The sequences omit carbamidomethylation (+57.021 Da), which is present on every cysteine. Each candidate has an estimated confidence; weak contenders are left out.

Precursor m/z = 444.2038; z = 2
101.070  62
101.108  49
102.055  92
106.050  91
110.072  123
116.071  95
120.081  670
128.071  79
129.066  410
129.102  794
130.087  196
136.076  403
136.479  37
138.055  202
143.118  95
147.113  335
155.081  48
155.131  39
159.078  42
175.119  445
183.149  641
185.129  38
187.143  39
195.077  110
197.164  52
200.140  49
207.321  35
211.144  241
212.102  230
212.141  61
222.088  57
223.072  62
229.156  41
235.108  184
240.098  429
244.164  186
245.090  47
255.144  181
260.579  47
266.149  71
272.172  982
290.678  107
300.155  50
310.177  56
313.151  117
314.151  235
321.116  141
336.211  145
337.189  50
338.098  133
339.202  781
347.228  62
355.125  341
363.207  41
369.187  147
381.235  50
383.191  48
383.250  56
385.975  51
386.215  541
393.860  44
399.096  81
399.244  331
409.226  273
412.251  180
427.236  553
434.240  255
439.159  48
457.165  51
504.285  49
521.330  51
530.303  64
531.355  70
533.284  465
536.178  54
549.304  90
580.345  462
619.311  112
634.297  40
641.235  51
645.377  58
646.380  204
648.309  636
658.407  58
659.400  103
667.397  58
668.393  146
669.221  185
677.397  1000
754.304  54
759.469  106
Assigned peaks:
y2: 272.172
imm(F): 120.081
y5: 648.309
y3: 386.215
y4: 533.284
y1: 175.119
b2: 240.098
b3: 355.125
a2: 212.102
y2-NH3: 255.144
y3-NH3: 369.187
b3-NH3: 338.098
b2-NH3: 223.072
imm(Q): 101.070
b2-H2O: 222.088
Candidates:
#1 (-17.03)-QQDFNPR, 0.99
Theoretical neutral mass: 886.3933 Da
Explained intensity: 31%
Cleavages seen: 5 of 6
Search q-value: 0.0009
Precursor neutral mass: 886.393 Da
Stretches of unproven order: Q1-Q2

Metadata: organism=Saccharomyces cerevisiae. Conditions of this sample: material: mitochondria. Digested with trypsin. MS/MS acquired on Orbitrap Exploris 480.